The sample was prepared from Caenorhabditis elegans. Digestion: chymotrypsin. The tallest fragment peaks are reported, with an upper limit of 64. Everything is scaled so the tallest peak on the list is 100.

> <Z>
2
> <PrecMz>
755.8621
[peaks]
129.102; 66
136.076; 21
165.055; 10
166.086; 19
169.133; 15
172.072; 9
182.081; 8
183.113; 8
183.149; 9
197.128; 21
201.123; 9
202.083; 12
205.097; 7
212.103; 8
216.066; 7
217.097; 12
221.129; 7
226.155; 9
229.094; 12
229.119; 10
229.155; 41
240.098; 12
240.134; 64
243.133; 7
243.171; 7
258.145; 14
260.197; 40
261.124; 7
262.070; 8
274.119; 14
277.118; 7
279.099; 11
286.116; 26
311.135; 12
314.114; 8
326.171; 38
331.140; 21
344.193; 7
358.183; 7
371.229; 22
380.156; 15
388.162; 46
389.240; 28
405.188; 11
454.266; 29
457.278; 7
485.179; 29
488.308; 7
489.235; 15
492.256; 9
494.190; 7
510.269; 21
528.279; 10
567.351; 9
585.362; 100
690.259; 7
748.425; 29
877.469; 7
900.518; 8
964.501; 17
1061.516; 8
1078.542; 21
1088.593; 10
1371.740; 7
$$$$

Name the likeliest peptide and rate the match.
GGNGFNSEYPVEKL - near certain, 99%

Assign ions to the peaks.
y5 = 585.362 | y2 = 260.197 | int. PVE = 326.171 | y6 = 748.425 | int. PVEK = 454.266 | y3 = 389.240 | b4 = 286.116 | y3-H2O = 371.229 | imm(Y) = 136.076 | y9 = 1078.542 | y8 = 964.501 | int. EYPV = 489.235 | b3 = 229.094 | y5-H2O = 567.351 | y9-NH3 = 1061.516 | y7 = 877.469 | int. NSEY = 494.190 | y2-NH3 = 243.171 | y4 = 488.308

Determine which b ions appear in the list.
b3 and b4.

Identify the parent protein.
Probable medium-chain specific acyl-CoA dehydrogenase 10, mitochondrial (acdh-10, Q22347), residues 367 to 380.